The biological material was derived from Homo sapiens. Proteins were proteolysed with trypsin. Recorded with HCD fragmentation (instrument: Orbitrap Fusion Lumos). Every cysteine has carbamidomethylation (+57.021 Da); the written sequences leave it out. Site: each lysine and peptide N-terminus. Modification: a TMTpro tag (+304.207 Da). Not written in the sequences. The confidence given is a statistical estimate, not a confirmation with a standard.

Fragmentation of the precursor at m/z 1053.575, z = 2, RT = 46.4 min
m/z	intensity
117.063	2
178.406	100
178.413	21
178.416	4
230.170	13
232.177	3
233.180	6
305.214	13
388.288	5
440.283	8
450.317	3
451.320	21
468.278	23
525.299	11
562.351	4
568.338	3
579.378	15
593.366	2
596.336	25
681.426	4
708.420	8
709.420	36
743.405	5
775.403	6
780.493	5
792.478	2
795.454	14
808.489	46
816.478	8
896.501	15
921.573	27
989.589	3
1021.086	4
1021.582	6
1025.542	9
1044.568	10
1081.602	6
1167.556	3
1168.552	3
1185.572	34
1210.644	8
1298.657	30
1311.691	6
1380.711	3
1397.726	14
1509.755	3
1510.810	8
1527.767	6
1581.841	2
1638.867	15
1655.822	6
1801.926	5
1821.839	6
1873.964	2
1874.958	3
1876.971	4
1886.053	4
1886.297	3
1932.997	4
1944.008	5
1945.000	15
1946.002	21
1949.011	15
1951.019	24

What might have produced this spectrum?
1. YGALVICETSEQK, probability 0.99

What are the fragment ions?
- 451.320: y1+
- 579.378: y2+
- 708.420: y3+
- 795.454: y4+
- 896.501: y5+
- 1025.542: y6+
- 1185.572: y7+
- 1298.657: y8+
- 1397.726: y9+
- 1510.810: y10+
- 1581.841: y11+
- 1638.867: y12+
- 468.278: b1+
- 525.299: b2+
- 596.336: b3+
- 709.420: b4+
- 808.489: b5+
- 921.573: b6+
- 1081.602: b7+
- 1210.644: b8+
- 1311.691: b9+
- 1527.767: b11+
- 1655.822: b12+
- 562.351: y2-NH3+
- 1167.556: y7-H2O+
- 1168.552: y7-NH3+
- 1380.711: b10-H2O+
- 1509.755: b11-H2O+
- 440.283: a1+
- 568.338: a3+
- 681.426: a4+
- 780.493: a5+
- 1044.568: precursor-H2O++
- 305.214: tag ion

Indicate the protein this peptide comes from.
Elongation factor Ts, mitochondrial (TSFM, P43897), residues 234 to 246.

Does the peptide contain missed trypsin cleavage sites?
The peptide contains none.